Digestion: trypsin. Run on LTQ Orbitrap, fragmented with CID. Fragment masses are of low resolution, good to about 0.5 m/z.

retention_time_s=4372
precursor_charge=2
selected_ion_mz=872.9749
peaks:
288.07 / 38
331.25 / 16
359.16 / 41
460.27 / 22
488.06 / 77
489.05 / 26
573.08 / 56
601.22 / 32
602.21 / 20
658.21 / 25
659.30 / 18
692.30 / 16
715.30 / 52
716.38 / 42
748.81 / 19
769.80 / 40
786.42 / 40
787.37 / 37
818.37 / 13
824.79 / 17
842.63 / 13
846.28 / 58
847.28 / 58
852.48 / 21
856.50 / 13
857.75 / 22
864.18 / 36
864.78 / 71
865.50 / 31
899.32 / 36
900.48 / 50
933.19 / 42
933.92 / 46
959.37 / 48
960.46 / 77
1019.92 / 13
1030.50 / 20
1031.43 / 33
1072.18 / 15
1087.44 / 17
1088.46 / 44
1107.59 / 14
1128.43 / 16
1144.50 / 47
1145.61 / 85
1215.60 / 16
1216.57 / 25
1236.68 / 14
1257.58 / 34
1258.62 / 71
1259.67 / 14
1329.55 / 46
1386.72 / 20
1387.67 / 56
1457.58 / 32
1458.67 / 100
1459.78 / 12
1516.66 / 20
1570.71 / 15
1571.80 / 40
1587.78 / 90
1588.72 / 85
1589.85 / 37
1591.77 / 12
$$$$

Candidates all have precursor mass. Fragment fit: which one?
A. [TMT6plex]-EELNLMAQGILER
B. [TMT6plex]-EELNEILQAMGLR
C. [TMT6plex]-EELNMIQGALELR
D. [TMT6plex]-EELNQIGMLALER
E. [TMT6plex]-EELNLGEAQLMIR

Answer: C, [TMT6plex]-EELNMIQGALELR.

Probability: 99%
Fragment annotation:
* 288.07 = y2
* 658.21 = y6
* 786.42 = y7
* 899.32 = y8
* 1030.50 = y9
* 1144.50 = y10
* 1257.58 = y11
* 1386.72 = y12
* 359.16 = b1
* 488.06 = b2
* 715.30 = b4
* 846.28 = b5
* 959.37 = b6
* 1087.44 = b7
* 1215.60 = b9
* 1457.58 = b11
* 1570.71 = b12
* 331.25 = a1
* 460.27 = a2
* 818.37 = a5
* 601.22 = b3 or y5
* 864.18 = parent-H2O++
* 489.05 = b2 isotope